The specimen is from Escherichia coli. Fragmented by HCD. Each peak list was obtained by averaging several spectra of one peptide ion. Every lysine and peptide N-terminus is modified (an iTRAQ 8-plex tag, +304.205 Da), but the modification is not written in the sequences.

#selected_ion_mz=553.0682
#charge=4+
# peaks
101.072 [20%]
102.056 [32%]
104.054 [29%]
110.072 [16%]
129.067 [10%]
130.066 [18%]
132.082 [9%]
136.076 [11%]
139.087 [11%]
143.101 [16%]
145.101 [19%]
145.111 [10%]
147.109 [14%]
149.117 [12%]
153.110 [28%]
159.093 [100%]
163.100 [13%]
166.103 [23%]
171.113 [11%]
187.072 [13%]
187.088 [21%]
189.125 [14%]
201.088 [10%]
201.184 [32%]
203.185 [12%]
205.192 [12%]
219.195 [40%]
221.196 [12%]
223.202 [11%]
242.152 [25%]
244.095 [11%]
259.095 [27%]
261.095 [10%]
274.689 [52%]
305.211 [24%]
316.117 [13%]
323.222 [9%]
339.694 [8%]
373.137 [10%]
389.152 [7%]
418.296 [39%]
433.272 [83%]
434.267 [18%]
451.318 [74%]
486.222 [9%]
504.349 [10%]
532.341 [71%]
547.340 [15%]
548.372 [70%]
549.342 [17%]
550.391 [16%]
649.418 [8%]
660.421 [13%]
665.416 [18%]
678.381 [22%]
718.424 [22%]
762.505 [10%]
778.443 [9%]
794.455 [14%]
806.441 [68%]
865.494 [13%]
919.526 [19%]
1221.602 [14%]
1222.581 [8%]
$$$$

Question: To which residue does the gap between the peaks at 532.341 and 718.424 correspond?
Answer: The gap equals 186.083 and corresponds to tryptophan (W), which has a residue mass of 186.079.

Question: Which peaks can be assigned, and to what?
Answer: 451.318 [y1+ +K], 548.372 [y2+ +P], 274.689 [y2++], 649.418 [y3+ +T], 762.505 [y4+ +L], 433.272 [b1+ +Q], 532.341 [b2+ +V], 718.424 [b3+ +W], 504.349 [a2+], 244.095 [internal-GGE], 316.117 [internal-GEE], 373.137 [internal-GGEE], 101.072 [Q immonium], 102.056 [E immonium], 104.054 [M immonium], 159.093 [W immonium], 305.211 [whole tag]

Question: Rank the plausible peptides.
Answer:
1) QVWMGGEELILTPK | very strong